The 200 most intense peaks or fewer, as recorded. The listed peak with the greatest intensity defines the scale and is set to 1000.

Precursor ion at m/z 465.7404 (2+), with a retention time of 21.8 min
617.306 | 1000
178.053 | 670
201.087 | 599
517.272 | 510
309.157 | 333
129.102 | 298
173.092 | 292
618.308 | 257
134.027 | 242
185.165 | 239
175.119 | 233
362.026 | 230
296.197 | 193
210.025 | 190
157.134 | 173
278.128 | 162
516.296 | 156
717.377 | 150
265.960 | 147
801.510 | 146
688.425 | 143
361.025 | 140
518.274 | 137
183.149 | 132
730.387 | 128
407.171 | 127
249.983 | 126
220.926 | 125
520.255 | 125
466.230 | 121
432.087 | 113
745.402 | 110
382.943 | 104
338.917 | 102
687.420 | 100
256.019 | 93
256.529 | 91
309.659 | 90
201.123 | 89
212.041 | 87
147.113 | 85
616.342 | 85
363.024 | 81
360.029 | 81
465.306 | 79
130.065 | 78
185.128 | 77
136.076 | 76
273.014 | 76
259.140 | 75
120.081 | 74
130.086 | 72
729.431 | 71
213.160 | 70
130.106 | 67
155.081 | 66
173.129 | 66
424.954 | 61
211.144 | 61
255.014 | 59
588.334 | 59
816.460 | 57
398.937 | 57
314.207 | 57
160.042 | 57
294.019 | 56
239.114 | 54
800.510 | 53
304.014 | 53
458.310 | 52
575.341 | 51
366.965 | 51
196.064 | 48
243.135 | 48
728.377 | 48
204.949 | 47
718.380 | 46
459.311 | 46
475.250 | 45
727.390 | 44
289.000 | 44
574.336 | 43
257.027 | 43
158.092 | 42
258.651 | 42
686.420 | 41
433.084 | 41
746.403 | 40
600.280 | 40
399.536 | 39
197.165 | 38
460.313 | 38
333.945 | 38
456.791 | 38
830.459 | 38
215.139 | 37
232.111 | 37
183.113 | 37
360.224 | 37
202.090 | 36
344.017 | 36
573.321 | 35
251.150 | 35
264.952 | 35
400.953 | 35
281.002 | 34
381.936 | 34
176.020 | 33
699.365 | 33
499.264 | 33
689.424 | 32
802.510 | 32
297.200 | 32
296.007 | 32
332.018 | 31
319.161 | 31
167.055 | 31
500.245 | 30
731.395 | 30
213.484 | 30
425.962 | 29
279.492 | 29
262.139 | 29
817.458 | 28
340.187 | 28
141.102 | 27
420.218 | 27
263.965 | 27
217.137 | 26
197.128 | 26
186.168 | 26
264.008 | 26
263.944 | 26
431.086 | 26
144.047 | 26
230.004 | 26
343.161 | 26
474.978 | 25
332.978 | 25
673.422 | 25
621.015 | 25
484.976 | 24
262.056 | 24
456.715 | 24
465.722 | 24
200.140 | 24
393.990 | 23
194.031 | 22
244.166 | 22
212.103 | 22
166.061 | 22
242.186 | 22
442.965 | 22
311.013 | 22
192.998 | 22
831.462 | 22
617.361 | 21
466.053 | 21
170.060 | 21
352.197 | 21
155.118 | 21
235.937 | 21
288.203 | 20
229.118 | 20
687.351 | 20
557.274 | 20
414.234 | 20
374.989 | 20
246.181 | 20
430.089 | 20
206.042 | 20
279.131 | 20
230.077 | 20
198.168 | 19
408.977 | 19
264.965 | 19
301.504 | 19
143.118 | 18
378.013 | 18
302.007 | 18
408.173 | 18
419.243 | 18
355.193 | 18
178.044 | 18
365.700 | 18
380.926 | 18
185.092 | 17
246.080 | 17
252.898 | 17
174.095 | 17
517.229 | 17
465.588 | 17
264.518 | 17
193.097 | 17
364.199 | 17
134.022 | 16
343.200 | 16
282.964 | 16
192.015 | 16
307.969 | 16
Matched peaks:
mz,ion
175.119,y1
278.128,y2
407.171,y3
520.255,y4
617.306,y5
309.157,y5(2+)
730.387,y6
365.700,y6(2+)
201.087,b2
158.092,y1-17
600.280,y5-17
173.092,a2
340.187,int. EIP
174.095,a2 iso1
202.090,b2 iso1
279.131,y2 iso1
309.659,y5(2+) iso1
408.173,y3 iso1
618.308,y5 iso1
731.395,y6 iso1
Best match: AEIPIECR
Match confidence: 99%
PTMs: none
Chemical formula: C39H67N11O13S
Precursor error: +2.4 ppm
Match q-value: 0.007
Protein match: Zona pellucida sperm-binding protein 3 (ZP3, P21754)
Position in protein: 134-141
Taxon: Homo sapiens

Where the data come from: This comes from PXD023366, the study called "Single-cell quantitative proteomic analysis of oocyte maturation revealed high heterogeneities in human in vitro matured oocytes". Species sampled: Homo sapiens. The sample: material: oocyte (single cell); time: germinal vesicle stage; treatment: none (immature). The digestion used trypsin. Setup: Q Exactive HF, HCD.